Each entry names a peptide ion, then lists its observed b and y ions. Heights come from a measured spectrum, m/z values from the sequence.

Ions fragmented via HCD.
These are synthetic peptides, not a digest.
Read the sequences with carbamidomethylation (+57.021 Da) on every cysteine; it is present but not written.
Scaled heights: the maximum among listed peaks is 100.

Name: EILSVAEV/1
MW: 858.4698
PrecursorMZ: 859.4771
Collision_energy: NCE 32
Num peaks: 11
243.134 100 b2
247.129 10 y2
318.166 17 y3
356.218 40 b3
417.234 5 y4
443.250 34 b4
504.266 4 y5
542.318 7 b5
613.356 11 b6
617.350 4 y6
742.398 2 b7

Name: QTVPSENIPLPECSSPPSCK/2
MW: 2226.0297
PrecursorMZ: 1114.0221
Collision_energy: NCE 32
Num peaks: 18
230.114 15 b2
307.143 4 y2
329.182 9 b3
491.228 8 y4
513.267 22 b5
574.739 3 y10^2+
588.281 83 y5
675.313 10 y6
762.345 4 y7
869.436 2 b8
922.376 11 y8
949.935 6 y17^2+
1148.471 63 y10
1261.555 4 y11
1358.608 100 y12
1471.692 5 y13
1585.735 5 y14
1898.862 8 y17

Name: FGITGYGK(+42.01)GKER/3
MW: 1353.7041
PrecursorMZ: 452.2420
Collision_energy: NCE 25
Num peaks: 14
175.119 3 y1
205.097 11 b2
318.181 4 b3
358.706 4 y6^2+
419.229 1 b4
440.238 9 y7^2+
468.749 41 y8^2+
489.278 12 y4
519.272 100 y9^2+
575.814 28 y10^2+
604.325 65 y11^2+
879.468 1 y7
936.490 3 y8
1037.537 3 y9

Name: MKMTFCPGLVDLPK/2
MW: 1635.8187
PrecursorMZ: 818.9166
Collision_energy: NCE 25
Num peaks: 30
147.113 5 y1
244.166 93 y2
260.143 54 b2
357.250 33 y3
391.183 41 b3
472.277 17 y4
492.231 22 b4
499.771 3 y9^2+
571.345 15 y5
573.305 2 y10^2+
623.829 1 y11^2+
639.299 29 b5
640.795 6 b11^2+
689.349 11 y12^2+
741.451 6 y7
745.864 2 b13^2+
753.396 36 y13^2+
799.330 47 b6
838.503 100 y8
896.383 2 b7
953.404 2 b8
998.534 65 y9
1066.488 7 b9
1145.602 53 y10
1165.557 11 b10
1246.650 67 y11
1280.584 29 b11
1377.691 84 y12
1393.668 47 b12
1505.786 2 y13

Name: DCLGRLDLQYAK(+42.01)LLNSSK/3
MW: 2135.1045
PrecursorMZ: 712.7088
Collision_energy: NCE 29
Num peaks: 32
147.113 15 y1
234.145 14 y2
276.065 62 b2
321.177 24 y3
389.149 6 b3
415.695 13 b7^2+
416.250 15 y7^2+
435.220 58 y4
451.769 9 y8^2+
472.237 19 b8^2+
533.301 15 y9^2+
536.266 35 b9^2+
548.304 77 y5
602.271 9 b5
617.798 21 b10^2+
653.316 4 b11^2+
661.388 100 y6
715.356 10 b6
738.369 12 b12^2+
830.383 61 b7
831.493 90 y7
874.489 40 y15^2+
902.531 89 y8
931.031 47 y16^2+
943.467 52 b8
1065.594 74 y9
1071.525 97 b9
1193.652 7 y10
1234.589 18 b10
1305.626 18 b11
1475.731 6 b12
1588.815 2 b13

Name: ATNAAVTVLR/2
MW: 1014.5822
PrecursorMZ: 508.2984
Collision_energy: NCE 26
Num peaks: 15
173.092 20 b2
175.119 5 y1
287.135 23 b3
288.203 5 y2
358.172 31 b4
387.271 9 y3
422.256 10 y8^2+
429.209 16 b5
472.780 8 y9^2+
488.319 59 y4
528.278 6 b6
587.388 83 y5
658.425 100 y6
729.462 41 y7
843.505 54 y8

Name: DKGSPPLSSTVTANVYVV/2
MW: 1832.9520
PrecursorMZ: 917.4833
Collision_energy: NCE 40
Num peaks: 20
118.086 15 y1
217.155 59 y2
244.129 41 b2
301.151 59 b3
388.183 100 b4
485.235 35 b5
582.288 15 b6
585.804 17 b12^2+
621.322 30 b13^2+
664.366 27 y6
678.344 25 b14^2+
695.372 70 b7
765.414 56 y7
782.404 41 b8
869.436 32 b9
970.484 60 b10
1069.552 55 b11
1170.600 17 b12
1241.637 16 b13
1355.680 24 b14

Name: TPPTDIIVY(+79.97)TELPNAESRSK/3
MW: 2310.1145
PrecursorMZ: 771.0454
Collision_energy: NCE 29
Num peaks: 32
147.113 2 y1
199.108 39 b2
234.145 2 y2
296.160 5 b3
397.208 2 b4
444.730 75 y8^2+
477.278 9 y4
501.272 17 y9^2+
512.235 5 b5
606.321 6 y5
616.318 3 y11^2+
625.319 8 b6
677.358 13 y6
737.832 4 y12^2+
787.367 11 y13^2+
791.401 10 y7
837.472 13 b8
843.909 18 y14^2+
888.453 100 y8
900.451 10 y15^2+
957.964 7 y16^2+
1001.537 10 y9
1008.488 14 y17^2+
1057.014 96 y18^2+
1080.501 6 b9
1105.541 4 y19^2+
1130.580 6 y10
1231.628 8 y11
1310.592 6 b11
1423.676 2 b12
1474.657 4 y12
1573.726 4 y13

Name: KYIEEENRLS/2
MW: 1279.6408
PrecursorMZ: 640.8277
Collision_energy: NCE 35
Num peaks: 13
106.050 9 y1
292.166 29 b2
375.235 6 y3
405.250 17 b3
489.278 31 y4
531.764 14 b8^2+
534.292 3 b4
588.306 6 b9^2+
618.321 26 y5
747.363 49 y6
876.406 83 y7
989.490 100 y8
1152.553 71 y9

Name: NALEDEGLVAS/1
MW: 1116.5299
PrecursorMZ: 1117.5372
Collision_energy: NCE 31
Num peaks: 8
186.087 35 b2
299.171 100 b3
428.214 55 b4
543.241 33 b5
672.284 14 b6
729.305 76 b7
842.389 54 b8
941.457 13 b9

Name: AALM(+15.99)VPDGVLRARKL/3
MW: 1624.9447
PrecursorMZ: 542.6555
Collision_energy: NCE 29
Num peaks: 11
132.102 2 y1
143.081 5 b2
256.166 9 b3
403.201 10 b4
456.809 19 y8^2+
502.269 3 b5
514.322 16 y9^2+
562.849 100 y10^2+
612.383 35 y11^2+
685.900 47 y12^2+
742.443 12 y13^2+